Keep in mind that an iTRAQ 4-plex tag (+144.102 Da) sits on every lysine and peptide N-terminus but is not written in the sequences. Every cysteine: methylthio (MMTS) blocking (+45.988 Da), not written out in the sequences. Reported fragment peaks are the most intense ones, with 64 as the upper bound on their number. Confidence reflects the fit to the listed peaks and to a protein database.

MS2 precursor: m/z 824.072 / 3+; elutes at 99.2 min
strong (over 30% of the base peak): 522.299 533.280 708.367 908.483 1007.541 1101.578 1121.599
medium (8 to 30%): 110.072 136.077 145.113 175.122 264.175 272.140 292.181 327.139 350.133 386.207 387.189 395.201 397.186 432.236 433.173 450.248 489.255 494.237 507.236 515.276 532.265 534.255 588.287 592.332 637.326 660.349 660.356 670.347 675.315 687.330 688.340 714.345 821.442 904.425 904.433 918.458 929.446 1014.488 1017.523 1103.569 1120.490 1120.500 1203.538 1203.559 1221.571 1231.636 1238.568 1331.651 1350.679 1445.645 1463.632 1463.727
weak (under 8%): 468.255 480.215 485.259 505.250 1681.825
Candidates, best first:
1. FASTHTDTDTQNVSLADYLAR [0.99]
PTMs: only the fixed ones
Bond coverage: 15 of 20
Protein match: Chaperone protein HtpG (htpG, B5EQZ5)
Residues: 403-423
Organism: Acidithiobacillus ferrooxidans
Explained peaks:
H immonium: 110.072
Y immonium: 136.077
y1+: 175.122
b1+: 292.181
int ADY: 350.133
int SLAD: 387.189
b6++: 395.201
b3-H2O+: 432.236
b3+: 450.248
b8-H2O++: 494.237
y4+: 522.299
b4-H2O+: 533.280
y5+: 637.326
a5+: 660.356
b5-H2O+: 670.347
b11++: 675.315
b5+: 688.340
y6+: 708.367
y7+: 821.442
b7+: 904.425
y8+: 908.483
y9+: 1007.541
y10-H2O+: 1103.569
b9+: 1120.500
y10+: 1121.599
b10-H2O+: 1203.538
b10+: 1221.571
y11-H2O+: 1231.636
y12+: 1350.679
b12-H2O+: 1445.645
b12+: 1463.632
y15+: 1681.825

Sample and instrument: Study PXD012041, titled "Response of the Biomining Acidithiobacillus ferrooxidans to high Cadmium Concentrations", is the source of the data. The sample originates from Acidithiobacillus ferrooxidans ATCC 53993. Conditions of this sample: strain: ATCC 53993; material: cells; itraq mix: control (114), adapted to 100 mM CdSO4 (115), 60 min shock in 75 mM CdSO4 (116). Protease used: trypsin. Spectrometer: TripleTOF 5600.